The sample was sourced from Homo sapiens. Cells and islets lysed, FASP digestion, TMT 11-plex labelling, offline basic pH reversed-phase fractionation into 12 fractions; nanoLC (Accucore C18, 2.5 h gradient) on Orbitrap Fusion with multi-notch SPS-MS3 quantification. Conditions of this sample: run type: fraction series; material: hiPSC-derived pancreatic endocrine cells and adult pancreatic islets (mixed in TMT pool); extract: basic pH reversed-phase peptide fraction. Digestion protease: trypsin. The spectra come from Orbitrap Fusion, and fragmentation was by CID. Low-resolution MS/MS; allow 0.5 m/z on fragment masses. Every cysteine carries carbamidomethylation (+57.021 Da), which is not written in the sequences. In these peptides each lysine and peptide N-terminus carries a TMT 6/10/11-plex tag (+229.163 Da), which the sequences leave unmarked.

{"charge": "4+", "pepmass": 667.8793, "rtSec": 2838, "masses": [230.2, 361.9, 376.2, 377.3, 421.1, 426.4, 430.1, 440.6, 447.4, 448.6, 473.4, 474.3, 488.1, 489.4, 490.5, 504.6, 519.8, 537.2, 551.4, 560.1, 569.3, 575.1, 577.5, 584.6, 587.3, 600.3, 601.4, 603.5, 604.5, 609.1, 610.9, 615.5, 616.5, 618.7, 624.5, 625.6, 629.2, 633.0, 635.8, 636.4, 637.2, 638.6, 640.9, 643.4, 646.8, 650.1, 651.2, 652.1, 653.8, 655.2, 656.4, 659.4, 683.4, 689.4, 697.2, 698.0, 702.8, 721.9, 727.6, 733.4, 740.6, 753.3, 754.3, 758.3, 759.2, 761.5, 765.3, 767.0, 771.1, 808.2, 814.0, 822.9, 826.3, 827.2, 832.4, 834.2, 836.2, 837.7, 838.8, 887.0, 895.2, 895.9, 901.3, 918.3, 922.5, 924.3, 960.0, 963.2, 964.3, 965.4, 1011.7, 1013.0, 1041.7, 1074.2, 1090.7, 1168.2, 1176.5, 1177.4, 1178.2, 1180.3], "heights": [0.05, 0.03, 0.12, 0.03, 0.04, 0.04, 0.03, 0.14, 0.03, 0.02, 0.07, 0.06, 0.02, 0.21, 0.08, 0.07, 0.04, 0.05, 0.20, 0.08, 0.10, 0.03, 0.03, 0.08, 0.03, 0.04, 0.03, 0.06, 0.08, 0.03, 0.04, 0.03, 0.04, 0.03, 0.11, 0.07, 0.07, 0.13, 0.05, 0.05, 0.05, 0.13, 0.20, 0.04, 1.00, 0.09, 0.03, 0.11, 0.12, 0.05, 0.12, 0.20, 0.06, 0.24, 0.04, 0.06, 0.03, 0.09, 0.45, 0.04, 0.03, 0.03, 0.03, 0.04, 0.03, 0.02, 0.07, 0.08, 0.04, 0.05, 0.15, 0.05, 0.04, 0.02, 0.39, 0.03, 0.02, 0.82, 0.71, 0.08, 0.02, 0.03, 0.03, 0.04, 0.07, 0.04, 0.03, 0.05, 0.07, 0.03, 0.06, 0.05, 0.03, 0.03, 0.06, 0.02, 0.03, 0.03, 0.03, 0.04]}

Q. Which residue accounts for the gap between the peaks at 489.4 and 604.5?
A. The peaks are 115.1 apart, matching aspartate (D) with residue mass 115.0.

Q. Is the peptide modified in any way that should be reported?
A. No, none to report.

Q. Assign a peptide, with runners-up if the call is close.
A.
#1 KYEQEQEKGQEDLK (0.99)

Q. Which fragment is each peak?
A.
| m/z | ion |
|---|---|
| 376.2 | y1 |
| 489.4 | y2 |
| 604.5 | y3 |
| 638.6 | y7(2+) |
| 440.6 | b3(2+) |
| 569.3 | b5(2+) |
| 633.0 | b6(2+) |
| 584.6 | b8(3+) |
| 727.6 | b12(3+) |
| 377.3 | y1 isotope |
| 490.5 | y2 isotope |

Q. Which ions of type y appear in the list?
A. y1, y2, y3 and y7.

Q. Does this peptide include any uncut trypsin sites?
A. 2, C-terminal to K1 and K8.

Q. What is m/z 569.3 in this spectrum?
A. The peak at m/z 569.3 is the ion b5(2+), which here means the first 5 residues (KYEQE), charge 2+.

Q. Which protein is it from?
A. Translation initiation factor IF-2, mitochondrial (MTIF2, P46199), residues 448 to 461.